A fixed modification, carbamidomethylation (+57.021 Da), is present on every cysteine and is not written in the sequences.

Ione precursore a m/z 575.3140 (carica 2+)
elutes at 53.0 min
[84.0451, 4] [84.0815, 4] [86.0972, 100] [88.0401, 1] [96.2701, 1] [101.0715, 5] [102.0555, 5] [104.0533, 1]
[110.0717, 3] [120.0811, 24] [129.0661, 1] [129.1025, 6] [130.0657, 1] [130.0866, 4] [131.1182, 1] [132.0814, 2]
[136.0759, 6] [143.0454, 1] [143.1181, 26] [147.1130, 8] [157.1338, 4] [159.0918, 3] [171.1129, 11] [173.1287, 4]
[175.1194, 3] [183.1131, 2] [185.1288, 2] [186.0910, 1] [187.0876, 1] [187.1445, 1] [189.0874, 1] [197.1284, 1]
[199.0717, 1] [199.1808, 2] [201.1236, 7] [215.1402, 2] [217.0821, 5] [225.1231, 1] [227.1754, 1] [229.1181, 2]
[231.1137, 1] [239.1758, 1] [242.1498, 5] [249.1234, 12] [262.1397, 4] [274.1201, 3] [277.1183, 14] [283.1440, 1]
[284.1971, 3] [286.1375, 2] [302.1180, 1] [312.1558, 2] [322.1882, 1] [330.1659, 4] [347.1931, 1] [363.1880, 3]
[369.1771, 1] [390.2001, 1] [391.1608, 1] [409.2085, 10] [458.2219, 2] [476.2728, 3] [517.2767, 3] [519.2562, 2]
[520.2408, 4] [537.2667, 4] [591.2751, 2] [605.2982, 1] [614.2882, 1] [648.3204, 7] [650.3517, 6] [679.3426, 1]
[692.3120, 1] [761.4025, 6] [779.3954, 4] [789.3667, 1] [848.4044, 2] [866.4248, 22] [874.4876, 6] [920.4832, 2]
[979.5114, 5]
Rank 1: IGLSSQELFR - leaning
Neutral mass: 1148.613 Da
Assignments:
Imm-E-H2O	84.05
Imm-L/I	86.10
Imm-Q	101.07
Imm-E	102.06
Imm-F	120.08
a2+	143.12
b2+	171.11
internal LS-CO	173.13
y1+	175.12
internal LS-H2O	183.11
internal LS	201.12
b3+	284.20
y2+	322.19
y6++	390.20
internal SQEL	458.22
y6-H2O+	761.40
y6+	779.40
y7+	866.42
y8+	979.51

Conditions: Cleavage enzyme: trypsin. Fragmented by HCD.